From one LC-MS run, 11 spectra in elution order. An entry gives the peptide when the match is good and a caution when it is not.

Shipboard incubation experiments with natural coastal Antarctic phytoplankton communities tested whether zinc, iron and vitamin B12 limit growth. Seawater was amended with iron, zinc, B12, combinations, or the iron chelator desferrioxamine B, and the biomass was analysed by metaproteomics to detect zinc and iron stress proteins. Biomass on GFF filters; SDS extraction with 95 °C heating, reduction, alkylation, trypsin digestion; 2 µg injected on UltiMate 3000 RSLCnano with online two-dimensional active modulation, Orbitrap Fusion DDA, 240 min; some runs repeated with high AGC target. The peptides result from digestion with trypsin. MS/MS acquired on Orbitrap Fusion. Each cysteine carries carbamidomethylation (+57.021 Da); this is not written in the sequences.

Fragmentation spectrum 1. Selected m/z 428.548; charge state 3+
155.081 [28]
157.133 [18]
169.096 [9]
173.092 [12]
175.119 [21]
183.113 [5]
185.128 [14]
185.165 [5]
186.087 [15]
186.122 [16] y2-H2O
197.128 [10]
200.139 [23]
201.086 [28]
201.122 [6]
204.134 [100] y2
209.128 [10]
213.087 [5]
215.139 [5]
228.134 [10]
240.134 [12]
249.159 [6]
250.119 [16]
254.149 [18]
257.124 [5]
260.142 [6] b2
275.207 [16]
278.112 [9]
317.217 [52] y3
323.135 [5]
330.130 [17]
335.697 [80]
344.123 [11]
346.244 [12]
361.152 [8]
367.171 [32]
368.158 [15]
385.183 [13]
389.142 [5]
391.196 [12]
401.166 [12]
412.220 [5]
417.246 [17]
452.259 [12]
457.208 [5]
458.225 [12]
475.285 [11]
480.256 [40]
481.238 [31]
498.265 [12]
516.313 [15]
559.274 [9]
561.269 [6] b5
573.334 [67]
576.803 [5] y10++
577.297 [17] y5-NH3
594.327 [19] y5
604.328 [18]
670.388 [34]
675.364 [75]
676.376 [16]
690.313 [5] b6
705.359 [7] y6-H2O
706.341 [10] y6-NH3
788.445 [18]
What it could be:
1) MKETAENYLGK - confident, 99%

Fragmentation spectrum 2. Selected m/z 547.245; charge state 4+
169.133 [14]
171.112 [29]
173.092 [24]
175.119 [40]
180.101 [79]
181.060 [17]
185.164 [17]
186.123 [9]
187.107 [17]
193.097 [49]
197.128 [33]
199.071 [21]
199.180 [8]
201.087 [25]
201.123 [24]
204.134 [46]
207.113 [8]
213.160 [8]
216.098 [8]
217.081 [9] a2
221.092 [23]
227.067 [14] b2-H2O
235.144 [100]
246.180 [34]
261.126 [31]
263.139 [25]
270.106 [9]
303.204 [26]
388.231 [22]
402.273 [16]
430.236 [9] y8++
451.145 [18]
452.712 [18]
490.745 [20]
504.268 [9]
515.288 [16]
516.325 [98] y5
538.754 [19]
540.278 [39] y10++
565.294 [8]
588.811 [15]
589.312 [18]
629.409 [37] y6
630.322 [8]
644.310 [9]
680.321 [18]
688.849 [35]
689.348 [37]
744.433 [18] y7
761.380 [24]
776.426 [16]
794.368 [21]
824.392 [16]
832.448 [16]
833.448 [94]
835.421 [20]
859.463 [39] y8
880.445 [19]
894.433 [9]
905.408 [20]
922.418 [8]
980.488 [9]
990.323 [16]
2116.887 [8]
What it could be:
1) EDEEKM[+15.9949]DDVGYDDIGGVRK - fairly confident, 90%

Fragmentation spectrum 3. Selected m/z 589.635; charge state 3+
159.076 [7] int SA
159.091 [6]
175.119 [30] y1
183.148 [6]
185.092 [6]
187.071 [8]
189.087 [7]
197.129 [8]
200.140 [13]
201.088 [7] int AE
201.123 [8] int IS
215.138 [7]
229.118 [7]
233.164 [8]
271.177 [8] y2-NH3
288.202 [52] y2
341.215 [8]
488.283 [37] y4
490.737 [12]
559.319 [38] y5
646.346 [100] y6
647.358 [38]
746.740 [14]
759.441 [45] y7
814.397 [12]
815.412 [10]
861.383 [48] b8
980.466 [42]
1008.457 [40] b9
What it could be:
1) VFDRDGNGFISAAELR - fairly confident, 90%

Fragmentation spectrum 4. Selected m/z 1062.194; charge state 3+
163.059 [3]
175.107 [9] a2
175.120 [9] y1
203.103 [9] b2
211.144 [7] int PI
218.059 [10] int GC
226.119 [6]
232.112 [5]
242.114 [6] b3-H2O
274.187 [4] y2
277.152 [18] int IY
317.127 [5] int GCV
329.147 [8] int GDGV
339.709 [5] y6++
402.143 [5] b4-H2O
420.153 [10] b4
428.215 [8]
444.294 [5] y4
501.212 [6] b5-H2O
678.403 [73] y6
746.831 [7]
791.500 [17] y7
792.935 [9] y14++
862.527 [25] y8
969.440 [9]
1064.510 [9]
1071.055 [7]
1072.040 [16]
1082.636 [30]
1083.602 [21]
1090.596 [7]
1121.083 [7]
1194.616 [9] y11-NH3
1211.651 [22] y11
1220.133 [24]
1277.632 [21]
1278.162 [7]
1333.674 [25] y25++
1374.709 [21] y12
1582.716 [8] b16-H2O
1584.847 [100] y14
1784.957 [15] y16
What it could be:
1) TTGCVLDSGDGVTHTVPIYEGYALPHAVVR - fairly confident, 90%

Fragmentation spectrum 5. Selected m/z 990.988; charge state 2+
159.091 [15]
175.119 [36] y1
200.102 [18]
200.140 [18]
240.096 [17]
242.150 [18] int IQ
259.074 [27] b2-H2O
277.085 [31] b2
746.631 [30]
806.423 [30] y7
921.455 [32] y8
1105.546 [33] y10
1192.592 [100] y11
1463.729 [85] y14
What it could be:
1) EM[+15.9949]IQTGISAIDTMNSVVR - fairly confident, 90%

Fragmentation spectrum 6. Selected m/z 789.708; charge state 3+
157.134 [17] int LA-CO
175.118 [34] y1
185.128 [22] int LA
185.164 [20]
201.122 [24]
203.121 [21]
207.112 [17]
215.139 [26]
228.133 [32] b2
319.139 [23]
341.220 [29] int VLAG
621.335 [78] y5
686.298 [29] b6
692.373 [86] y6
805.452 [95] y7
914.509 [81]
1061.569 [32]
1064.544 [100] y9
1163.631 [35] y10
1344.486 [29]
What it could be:
1) VQDDEVGDGTTSVCVLAGEFLR - fairly confident, 90%

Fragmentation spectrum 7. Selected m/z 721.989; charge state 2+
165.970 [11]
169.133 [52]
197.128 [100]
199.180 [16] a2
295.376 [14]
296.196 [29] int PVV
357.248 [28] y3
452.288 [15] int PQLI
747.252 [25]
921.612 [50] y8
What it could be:
1) ILPVVPQLIIPIK - tentative, 60%

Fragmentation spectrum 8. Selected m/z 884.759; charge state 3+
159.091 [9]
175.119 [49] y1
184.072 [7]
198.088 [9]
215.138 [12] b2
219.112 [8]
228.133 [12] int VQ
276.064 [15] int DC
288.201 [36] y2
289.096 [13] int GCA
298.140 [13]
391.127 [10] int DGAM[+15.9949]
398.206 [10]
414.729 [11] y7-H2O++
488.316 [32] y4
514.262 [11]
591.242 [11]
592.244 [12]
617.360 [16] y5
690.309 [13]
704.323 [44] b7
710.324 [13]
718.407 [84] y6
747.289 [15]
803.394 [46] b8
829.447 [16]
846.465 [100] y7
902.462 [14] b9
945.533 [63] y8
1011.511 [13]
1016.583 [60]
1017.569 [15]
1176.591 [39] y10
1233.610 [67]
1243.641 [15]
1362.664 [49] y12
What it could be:
1) ITDGAM[+15.9949]VVVDCIEGCAVQTETVLR - confident, 99%

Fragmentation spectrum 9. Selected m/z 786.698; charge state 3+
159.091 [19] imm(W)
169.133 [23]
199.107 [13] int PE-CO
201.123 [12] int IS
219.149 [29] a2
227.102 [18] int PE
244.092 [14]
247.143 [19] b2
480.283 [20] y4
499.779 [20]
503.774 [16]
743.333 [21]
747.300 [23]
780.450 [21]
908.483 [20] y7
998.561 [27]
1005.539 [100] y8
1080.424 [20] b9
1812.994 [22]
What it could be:
1) VFISDNCDELCPEWLSFVK - fairly confident, 90%

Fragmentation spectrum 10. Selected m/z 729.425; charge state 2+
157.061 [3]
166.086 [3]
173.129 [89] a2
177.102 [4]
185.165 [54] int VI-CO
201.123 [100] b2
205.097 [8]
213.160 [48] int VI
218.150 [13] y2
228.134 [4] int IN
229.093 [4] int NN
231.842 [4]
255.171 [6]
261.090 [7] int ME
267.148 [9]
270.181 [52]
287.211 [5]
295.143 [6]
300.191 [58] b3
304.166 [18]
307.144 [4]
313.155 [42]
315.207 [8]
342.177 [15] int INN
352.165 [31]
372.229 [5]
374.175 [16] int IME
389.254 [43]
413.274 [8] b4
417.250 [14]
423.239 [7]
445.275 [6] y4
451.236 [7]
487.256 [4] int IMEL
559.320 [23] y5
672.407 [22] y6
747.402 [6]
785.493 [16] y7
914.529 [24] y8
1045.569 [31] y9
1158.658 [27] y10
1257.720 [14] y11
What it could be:
1) TVVIMELINNIAK - confident, 99%

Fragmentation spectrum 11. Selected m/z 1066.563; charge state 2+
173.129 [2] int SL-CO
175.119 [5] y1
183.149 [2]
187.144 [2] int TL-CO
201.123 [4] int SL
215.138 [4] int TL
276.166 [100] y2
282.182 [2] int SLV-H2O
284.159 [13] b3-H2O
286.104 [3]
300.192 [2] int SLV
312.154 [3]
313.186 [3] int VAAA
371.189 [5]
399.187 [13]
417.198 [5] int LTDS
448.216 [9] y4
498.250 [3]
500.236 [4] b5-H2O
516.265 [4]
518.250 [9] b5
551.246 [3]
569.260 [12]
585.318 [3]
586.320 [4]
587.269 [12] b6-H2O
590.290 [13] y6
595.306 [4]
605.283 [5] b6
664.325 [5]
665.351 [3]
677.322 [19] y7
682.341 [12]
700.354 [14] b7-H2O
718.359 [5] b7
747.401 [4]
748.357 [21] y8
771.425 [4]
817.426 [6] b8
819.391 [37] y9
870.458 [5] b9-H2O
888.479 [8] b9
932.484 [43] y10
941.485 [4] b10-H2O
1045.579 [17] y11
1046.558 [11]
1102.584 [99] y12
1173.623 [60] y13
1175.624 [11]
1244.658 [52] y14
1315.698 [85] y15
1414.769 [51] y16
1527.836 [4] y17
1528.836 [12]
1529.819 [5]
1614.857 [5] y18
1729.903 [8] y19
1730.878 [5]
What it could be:
1) STLTDSLVAAAGIIAASAAGDTR - confident, 98%